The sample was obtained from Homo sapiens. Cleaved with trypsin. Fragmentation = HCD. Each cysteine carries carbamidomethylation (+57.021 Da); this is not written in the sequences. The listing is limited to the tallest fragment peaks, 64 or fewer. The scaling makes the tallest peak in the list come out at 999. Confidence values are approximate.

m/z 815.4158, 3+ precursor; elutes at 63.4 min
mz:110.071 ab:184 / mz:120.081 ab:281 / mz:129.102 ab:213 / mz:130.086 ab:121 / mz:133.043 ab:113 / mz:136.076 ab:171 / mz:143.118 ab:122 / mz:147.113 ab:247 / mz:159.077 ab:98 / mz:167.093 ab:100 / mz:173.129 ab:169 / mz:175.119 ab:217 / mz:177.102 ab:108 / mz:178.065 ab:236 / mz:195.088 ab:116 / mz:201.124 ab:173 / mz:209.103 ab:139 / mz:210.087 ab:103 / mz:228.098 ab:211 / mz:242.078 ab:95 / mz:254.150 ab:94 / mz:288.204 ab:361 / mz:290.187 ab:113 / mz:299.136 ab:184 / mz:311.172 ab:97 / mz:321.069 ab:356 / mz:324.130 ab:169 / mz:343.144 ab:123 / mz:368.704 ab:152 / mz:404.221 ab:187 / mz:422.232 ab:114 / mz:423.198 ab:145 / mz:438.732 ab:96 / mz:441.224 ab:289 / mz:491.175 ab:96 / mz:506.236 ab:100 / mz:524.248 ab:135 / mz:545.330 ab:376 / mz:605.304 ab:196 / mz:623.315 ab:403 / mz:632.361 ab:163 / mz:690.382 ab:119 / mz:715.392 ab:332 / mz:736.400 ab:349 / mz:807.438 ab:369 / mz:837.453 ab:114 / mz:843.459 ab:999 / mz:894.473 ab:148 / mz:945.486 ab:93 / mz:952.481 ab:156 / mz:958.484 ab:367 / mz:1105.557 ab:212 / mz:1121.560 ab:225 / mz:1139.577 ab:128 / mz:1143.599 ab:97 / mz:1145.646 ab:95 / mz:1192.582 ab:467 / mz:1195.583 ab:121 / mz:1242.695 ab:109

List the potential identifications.
GHEVTVLASSASISFDPNSPSTLK
Conf.: very strong

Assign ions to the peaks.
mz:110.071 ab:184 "immonium H" / mz:120.081 ab:281 "immonium F" / mz:129.102 ab:213 "y(1)-H2O" / mz:130.086 ab:121 "y(1)-NH3" / mz:133.043 ab:113 "?" / mz:136.076 ab:171 "?" / mz:143.118 ab:122 "?" / mz:147.113 ab:247 "y(1)" / mz:159.077 ab:98 "int. AS" / mz:167.093 ab:100 "a(2)" / mz:173.129 ab:169 "int. VT-CO" / mz:175.119 ab:217 "?" / mz:177.102 ab:108 "?" / mz:178.065 ab:236 "?" / mz:195.088 ab:116 "b(2)" / mz:201.124 ab:173 "int. VT" / mz:209.103 ab:139 "?" / mz:210.087 ab:103 "?" / mz:228.098 ab:211 "?" / mz:242.078 ab:95 "?" / mz:254.150 ab:94 "?" / mz:288.204 ab:361 "?" / mz:290.187 ab:113 "?" / mz:299.136 ab:184 "int. PNS" / mz:311.172 ab:97 "?" / mz:321.069 ab:356 "?" / mz:324.130 ab:169 "b(3)" / mz:343.144 ab:123 "?" / mz:368.704 ab:152 "b(7) 2+" / mz:404.221 ab:187 "b(8) 2+" / mz:422.232 ab:114 "y(8) 2+" / mz:423.198 ab:145 "b(4)" / mz:438.732 ab:96 "b(9)-H2O 2+" / mz:441.224 ab:289 "?" / mz:491.175 ab:96 "?" / mz:506.236 ab:100 "b(5)-H2O" / mz:524.248 ab:135 "b(5)" / mz:545.330 ab:376 "y(5)" / mz:605.304 ab:196 "b(6)-H2O" / mz:623.315 ab:403 "b(6)" / mz:632.361 ab:163 "y(6)" / mz:690.382 ab:119 "?" / mz:715.392 ab:332 "?" / mz:736.400 ab:349 "b(7)" / mz:807.438 ab:369 "b(8)" / mz:837.453 ab:114 "?" / mz:843.459 ab:999 "y(8)" / mz:894.473 ab:148 "b(9)" / mz:945.486 ab:93 "?" / mz:952.481 ab:156 "y(19)-NH3 2+" / mz:958.484 ab:367 "y(9)" / mz:1105.557 ab:212 "y(10)" / mz:1121.560 ab:225 "b(12)-H2O" / mz:1139.577 ab:128 "b(12)" / mz:1143.599 ab:97 "?" / mz:1145.646 ab:95 "?" / mz:1192.582 ab:467 "y(11)" / mz:1195.583 ab:121 "?" / mz:1242.695 ab:109 "?"